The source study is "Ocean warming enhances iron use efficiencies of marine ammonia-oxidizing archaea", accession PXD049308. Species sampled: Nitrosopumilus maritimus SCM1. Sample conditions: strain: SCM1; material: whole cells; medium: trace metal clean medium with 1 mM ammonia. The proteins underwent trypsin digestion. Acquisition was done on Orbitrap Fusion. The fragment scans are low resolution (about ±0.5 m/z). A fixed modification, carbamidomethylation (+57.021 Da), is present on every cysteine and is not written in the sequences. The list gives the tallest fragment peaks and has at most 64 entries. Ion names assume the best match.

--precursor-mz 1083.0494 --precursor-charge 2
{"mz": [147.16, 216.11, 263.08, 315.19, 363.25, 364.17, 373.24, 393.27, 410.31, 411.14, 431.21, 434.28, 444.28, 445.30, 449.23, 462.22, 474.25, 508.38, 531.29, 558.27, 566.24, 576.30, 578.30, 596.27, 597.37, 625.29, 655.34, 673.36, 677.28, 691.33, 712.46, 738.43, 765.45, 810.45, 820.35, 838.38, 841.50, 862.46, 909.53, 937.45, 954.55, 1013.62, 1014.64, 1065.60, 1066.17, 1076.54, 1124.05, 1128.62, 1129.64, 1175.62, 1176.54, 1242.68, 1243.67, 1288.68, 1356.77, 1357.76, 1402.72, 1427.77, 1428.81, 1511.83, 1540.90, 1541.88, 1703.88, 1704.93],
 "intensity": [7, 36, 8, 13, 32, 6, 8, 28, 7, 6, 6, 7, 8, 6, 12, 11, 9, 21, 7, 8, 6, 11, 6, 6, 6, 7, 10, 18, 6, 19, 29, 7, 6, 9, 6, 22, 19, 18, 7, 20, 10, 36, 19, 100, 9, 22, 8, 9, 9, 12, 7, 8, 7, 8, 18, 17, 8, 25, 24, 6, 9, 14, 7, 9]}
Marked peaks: y1 +K (147.16); y3 +LI (373.24); y9 (1013.62); y10 +D (1128.62); y11 +N (1242.68); y12 +N (1356.77); y13 +A (1427.77); y14 +L (1540.90); b2 +SQ (216.11); b3 +F (363.25); b4 +V (462.22); b5 +Y (625.29); b6 +L (738.43); a4 (434.28); a5 (597.37); b4-H2O or y4 (444.28); b3 isotope (364.17); y9 isotope (1014.64); y11 isotope (1243.67); y12 isotope (1357.76); y13 isotope (1428.81)
Rank 1: SQFVYLANNDPEQNTALIK (0.98)
Modified residues: none
Chemical formula: C96H149N25O32
Calculated mass: 2164.0800 Da
Precursor error: +1.9 ppm
Share of listed intensity explained: 34%
Backbone bonds with an ion: 11 of 18
Taxon: Nitrosopumilus maritimus
Order not shown by the fragments: S1-Q2, P11-A16